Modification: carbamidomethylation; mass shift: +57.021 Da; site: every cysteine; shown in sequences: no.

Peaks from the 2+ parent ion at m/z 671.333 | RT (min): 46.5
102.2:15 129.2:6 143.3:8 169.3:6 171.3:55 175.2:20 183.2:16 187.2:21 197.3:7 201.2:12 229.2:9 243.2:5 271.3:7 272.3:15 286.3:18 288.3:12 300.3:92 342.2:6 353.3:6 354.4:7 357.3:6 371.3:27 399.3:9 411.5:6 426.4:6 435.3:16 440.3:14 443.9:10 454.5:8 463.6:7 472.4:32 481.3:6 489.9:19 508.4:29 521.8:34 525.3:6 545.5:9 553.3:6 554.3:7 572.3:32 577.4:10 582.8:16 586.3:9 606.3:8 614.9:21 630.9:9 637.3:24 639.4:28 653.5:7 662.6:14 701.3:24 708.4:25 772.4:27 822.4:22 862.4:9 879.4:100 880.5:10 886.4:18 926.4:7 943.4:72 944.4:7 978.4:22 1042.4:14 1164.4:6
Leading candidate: LGEVGNAEHM[Oxidation]LR (confident, 99%)
Mods: oxidation on M10 | Formula: C55H92N18O19S | Calculated monoisotopic mass: 1340.6507 Da | Precursor neutral mass: 1340.651 Da | Stretches of unproven order: none
Peaks accounted for: y1 (175.2), y2 (288.3), y3 (435.3), y4 (572.3), y5 (701.3), y6 (772.4), y7 (886.4), y7++ (443.9), y8 (943.4), y8++ (472.4), y9 (1042.4), y9++ (521.8), y10++ (586.3), y11++ (614.9), b2 (171.3), b3 (300.3), b4 (399.3), b9++ (454.5), y2-NH3 (271.3), y4-H2O (554.3), y8-NH3 (926.4), b6-NH3 (553.3), a2 (143.3), a3 (272.3), a4 (371.3), p-H2O++ (662.6), y8 isotope (944.4)

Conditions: Sample species: Salmonella phage SPN3US. Sample conditions: material: cells; medium: M9CA medium with glucose. Digestion of the proteins employed trypsin. MS/MS acquired on Orbitrap Fusion Lumos. MS2 resolution: low (0.5 m/z tolerance).